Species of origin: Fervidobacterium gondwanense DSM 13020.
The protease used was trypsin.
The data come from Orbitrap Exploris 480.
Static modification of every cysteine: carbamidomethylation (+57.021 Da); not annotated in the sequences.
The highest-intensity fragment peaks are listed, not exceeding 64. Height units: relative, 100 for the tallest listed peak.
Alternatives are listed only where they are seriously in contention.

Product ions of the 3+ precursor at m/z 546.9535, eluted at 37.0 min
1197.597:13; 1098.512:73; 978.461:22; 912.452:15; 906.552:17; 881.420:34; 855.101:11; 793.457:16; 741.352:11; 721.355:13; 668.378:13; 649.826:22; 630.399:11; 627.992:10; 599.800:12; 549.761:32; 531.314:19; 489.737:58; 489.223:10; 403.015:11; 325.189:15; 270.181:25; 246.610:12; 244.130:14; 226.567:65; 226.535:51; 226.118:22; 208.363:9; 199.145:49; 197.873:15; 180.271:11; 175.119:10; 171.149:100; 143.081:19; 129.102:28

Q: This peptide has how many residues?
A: 16 residues.

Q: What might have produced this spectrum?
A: VVAATVGEDEHSVGLR - secure, 99%

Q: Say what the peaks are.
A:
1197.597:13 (y11); 1098.512:73 (y10); 978.461:22 (?); 912.452:15 (y8); 906.552:17 (?); 881.420:34 (?); 855.101:11 (?); 793.457:16 (?); 741.352:11 (?); 721.355:13 (?); 668.378:13 (y6); 649.826:22 (y12++); 630.399:11 (?); 627.992:10 (?); 599.800:12 (?); 549.761:32 (y10++); 531.314:19 (y5); 489.737:58 (?); 489.223:10 (?); 403.015:11 (?); 325.189:15 (?); 270.181:25 (b3); 246.610:12 (?); 244.130:14 (internal-AAT); 226.567:65 (?); 226.535:51 (?); 226.118:22 (internal-AAT-H2O); 208.363:9 (?); 199.145:49 (b2); 197.873:15 (?); 180.271:11 (?); 175.119:10 (y1); 171.149:100 (a2); 143.081:19 (internal-AA); 129.102:28 (?)